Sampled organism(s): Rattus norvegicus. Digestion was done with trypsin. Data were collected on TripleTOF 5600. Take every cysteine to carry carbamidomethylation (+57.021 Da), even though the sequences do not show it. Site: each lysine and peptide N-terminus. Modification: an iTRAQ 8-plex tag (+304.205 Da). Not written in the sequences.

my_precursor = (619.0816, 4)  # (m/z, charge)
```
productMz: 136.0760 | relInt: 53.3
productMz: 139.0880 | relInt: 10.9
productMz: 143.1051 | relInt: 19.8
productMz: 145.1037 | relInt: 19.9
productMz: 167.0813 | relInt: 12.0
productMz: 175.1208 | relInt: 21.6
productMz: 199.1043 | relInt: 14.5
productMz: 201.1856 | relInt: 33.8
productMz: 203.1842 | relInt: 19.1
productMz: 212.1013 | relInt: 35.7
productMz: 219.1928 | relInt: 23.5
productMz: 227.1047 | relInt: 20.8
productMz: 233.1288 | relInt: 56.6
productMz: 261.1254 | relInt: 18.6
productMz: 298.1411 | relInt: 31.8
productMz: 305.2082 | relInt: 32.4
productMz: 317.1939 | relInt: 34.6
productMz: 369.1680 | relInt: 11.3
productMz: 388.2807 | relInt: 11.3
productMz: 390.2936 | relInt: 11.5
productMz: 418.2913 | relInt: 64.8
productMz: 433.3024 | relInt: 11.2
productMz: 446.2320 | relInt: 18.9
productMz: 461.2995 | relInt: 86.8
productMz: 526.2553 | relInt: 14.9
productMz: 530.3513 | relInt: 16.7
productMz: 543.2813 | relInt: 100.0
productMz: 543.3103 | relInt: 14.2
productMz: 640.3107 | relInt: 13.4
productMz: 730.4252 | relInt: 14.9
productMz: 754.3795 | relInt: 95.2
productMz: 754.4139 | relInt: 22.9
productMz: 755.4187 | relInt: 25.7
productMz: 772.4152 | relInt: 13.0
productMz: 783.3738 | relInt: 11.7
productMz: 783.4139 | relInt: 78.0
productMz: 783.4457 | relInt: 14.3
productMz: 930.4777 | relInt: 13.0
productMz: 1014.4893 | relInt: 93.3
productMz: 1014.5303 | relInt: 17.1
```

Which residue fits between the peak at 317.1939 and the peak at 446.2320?
With a residue mass of 129.0426, glutamate (E) matches the gap of 129.0381.

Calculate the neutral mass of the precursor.
2472.297 Da. Working: subtract the proton mass 1.00728 from the m/z, then multiply by 4.

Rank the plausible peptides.
LSDYFPKPYPNPEAAR
P(correct): 99%

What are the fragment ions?
  136.0760 immonium Y
  175.1208 y1+
  212.1013 internal PN
  305.2082 whole tag
  317.1939 y3+
  390.2936 a1+
  418.2913 b1+
  446.2320 y4+
  526.2553 y5-NH3+
  543.2813 y5+
  640.3107 y6-NH3+
  730.4252 b7++
  754.3795 y7+
  755.4187 a4+
  772.4152 y11++
  783.4139 b4+
  930.4777 b5+
  1014.4893 y9+
  1014.5303 b12++

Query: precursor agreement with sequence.
Taking 619.0888 as the calculated m/z, the error equals -11.7 ppm.